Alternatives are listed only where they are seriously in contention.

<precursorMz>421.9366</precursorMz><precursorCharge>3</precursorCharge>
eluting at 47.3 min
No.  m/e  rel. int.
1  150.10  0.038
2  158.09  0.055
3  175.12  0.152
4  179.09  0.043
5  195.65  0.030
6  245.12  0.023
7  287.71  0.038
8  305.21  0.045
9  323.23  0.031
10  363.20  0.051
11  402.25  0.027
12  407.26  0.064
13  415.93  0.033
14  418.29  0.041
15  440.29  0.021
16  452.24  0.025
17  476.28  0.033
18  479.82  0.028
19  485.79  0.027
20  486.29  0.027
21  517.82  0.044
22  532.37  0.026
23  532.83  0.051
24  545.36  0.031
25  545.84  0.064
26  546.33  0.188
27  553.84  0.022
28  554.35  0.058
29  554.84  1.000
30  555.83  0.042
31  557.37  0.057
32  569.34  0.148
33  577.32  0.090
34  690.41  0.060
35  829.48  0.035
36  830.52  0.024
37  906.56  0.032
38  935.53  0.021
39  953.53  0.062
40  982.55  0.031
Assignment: [TMTpro]-IRITLTSR
Posterior probability: 98%
PTMs: a TMTpro tag on the N-terminus | Share of listed intensity explained: 20% | Cleavages seen: 4 of 7 | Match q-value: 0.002 | Measured neutral mass: 1262.788 Da
Peaks accounted for: [(158.09, "y1-NH3"), (175.12, "y1"), (245.12, "y2-NH3"), (287.71, "b2^2"), (305.21, "intact tag"), (363.20, "y3"), (476.28, "y4"), (545.36, "b7^2"), (557.37, "b2-NH3"), (690.41, "y6"), (829.48, "y7-NH3")]

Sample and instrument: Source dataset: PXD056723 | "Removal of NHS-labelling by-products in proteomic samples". The study covers Homo sapiens and Bos taurus. Experimental condition: strain: Expi293; material: cell line tryptic peptides; treatment: Tris quench. Digestion protease: trypsin. Spectra from Orbitrap Ascend, fragmentation method HCD.